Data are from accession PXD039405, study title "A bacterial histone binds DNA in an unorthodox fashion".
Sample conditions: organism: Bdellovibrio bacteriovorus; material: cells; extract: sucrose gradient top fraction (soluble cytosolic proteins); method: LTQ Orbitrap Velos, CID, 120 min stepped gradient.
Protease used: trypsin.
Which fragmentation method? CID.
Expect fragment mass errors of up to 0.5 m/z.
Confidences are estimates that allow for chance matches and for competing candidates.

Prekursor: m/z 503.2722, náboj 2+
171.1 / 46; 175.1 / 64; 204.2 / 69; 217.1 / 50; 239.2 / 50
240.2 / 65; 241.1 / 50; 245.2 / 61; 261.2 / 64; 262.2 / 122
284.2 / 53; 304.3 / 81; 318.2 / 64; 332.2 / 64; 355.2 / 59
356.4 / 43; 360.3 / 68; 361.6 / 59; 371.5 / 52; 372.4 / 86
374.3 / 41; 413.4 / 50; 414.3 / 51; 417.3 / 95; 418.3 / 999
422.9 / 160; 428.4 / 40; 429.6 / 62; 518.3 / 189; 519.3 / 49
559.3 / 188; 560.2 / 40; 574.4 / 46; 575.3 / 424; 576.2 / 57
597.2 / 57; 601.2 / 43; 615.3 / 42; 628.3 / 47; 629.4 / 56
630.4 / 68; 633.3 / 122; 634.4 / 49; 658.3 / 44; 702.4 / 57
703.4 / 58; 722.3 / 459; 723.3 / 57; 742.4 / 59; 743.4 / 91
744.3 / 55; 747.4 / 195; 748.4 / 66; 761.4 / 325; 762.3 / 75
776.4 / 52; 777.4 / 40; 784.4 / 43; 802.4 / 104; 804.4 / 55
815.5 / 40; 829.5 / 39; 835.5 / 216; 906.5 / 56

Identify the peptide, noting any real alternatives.
VAIM[Oxidation]AGSGVGK (98%)

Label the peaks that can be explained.
y9(2+) = 418.3, y8 = 722.3, y7 = 575.3, y9 = 835.5, b6 = 559.3, b9 = 802.4, y2 = 204.2, y4 = 360.3, b8 = 703.4, y7+i = 576.2, y8+i = 723.3, y10 = 906.5, b3 = 284.2, b7-18 = 628.3, b2 = 171.1, b9-18 = 784.4, b6+i = 560.2

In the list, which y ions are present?
y2, y4, y7, y8, y9 and y10.

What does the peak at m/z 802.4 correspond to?
That's b9 at m/z 802.4, in other words the first 9 residues (VAIMAGSGV), charge 1+.

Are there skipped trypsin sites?
It has none.